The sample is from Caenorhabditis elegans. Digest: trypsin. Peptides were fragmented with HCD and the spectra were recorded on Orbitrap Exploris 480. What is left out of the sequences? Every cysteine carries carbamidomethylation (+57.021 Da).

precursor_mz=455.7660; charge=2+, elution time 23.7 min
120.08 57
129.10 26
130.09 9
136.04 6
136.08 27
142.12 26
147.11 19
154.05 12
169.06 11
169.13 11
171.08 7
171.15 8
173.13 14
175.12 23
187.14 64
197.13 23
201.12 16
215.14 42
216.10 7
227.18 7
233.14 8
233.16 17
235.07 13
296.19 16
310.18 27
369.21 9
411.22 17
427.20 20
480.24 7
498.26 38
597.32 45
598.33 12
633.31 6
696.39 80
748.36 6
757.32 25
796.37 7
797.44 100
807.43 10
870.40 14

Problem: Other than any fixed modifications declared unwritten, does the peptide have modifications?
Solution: None to report.

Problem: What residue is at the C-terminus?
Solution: Lysine, i.e. K.

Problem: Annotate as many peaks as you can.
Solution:
  129.10 y1-H2O
  130.09 y1-NH3
  136.08 imm(Y)
  147.11 y1
  173.13 int(TV-CO)
  187.14 a2
  197.13 b2-H2O
  201.12 int(TV)
  215.14 b2
  296.19 b3-H2O
  310.18 y2
  411.22 y3
  480.24 y4-H2O
  498.26 y4
  597.32 y5
  696.39 y6
  797.44 y7

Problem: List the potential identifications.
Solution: ITVVSTYK [99%]

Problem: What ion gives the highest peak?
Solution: The m/z 797.44 peak is y7, meaning the last 7 residues (TVVSTYK), charge 1+.

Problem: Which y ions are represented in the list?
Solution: y1, y2, y3, y4, y5, y6 and y7.

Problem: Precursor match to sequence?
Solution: Referenced to the computed m/z of 455.7658, the error is +0.3 ppm.